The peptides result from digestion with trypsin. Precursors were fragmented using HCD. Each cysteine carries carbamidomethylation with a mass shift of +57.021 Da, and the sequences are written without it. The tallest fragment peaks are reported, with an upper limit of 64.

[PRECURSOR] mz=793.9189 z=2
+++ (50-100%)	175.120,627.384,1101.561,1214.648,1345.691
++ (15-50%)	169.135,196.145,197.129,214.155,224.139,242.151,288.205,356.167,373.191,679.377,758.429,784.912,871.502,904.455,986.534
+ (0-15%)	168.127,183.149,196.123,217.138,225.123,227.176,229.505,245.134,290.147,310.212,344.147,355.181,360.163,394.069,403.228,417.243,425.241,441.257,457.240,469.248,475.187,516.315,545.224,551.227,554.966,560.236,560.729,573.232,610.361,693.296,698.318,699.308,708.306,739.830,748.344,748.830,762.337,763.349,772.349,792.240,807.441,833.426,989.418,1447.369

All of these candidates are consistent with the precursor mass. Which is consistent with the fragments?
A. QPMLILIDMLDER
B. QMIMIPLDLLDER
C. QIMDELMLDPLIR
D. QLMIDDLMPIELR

D

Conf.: almost certain
Labelled peaks: [(175.120, "y1+"), (214.155, "a2+"), (217.138, "LM-CO internal"), (224.139, "b2-H2O+"), (225.123, "b2-NH3+"), (242.151, "b2+"), (245.134, "LM internal"), (288.205, "y2+"), (344.147, "IDD internal"), (355.181, "b3-H2O+"), (356.167, "b3-NH3+"), (360.163, "MID internal"), (373.191, "b3+"), (417.243, "y3+"), (469.248, "b4-NH3+"), (475.187, "MIDD internal"), (610.361, "y5-NH3+"), (627.384, "y5+"), (698.318, "b6-H2O+"), (699.308, "b6-NH3+"), (758.429, "y6+"), (784.912, "parent-H2O++"), (871.502, "y7+"), (986.534, "y8+"), (1101.561, "y9+"), (1214.648, "y10+"), (1345.691, "y11+")]